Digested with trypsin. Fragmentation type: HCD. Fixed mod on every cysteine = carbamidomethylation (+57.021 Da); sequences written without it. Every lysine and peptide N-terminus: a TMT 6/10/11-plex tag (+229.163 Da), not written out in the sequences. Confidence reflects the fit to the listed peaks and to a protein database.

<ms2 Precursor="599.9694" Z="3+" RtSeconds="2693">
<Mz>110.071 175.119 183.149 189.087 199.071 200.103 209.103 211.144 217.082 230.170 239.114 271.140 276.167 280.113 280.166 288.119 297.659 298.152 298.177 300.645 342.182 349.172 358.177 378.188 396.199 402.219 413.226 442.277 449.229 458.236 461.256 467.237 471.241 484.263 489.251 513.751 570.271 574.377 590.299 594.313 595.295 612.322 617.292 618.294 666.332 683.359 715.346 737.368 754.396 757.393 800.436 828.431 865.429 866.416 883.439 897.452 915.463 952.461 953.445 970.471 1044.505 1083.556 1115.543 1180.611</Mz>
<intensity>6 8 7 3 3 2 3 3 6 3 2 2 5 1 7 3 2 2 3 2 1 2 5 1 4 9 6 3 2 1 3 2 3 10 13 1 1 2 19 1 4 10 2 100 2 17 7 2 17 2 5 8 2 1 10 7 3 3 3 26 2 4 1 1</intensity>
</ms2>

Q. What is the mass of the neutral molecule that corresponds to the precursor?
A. Take the m/z, subtract 1.00728, multiply what remains by 3, and you get 1796.886 Da.

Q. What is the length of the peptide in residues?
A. It has 15 residues.

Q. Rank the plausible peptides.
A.
- GDSEPLSEAAQAHTR | almost certain, 99%

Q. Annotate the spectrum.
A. immonium H 110.071 | y1 175.119 | int(PL-CO) 183.149 | int(SE-CO) 189.087 | int(SE-H2O) 199.071 | int(AQ) 200.103 | int(AH) 209.103 | int(PL) 211.144 | int(SE) 217.082 | tag ion 230.170 | int(HT) 239.114 | int(AAQ) 271.140 | y2 276.167 | int(PLS-H2O) 280.166 | int(SEA) 288.119 | y5-H2O(2+) 297.659 | y5-NH3(2+) 298.152 | int(PLS) 298.177 | y6(2+) 342.182 | y3-NH3 396.199 | b2 402.219 | y3 413.226 | a3 461.256 | y4-NH3 467.237 | b3-H2O 471.241 | y4 484.263 | b3 489.251 | a4 590.299 | y5-H2O 594.313 | y5-NH3 595.295 | y5 612.322 | b4 618.294 | y6-NH3 666.332 | y6 683.359 | b5 715.346 | y7-NH3 737.368 | y7 754.396 | a6 800.436 | b6 828.431 | y8-H2O 865.429 | y8-NH3 866.416 | y8 883.439 | b7-H2O 897.452 | b7 915.463 | y9-H2O 952.461 | y9-NH3 953.445 | y9 970.471 | b8 1044.505 | y10 1083.556 | b9 1115.543 | y11 1180.611

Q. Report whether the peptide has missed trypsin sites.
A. Zero.

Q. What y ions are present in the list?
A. y1, y2, y3, y4, y5, y6, y7, y8, y9, y10 and y11.

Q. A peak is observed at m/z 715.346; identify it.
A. Peak m/z 715.346 -> b5: the first 5 residues (GDSEP), charge 1+.

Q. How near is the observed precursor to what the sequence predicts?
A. Using the theoretical m/z of 599.9691, one obtains an error of +0.4 ppm.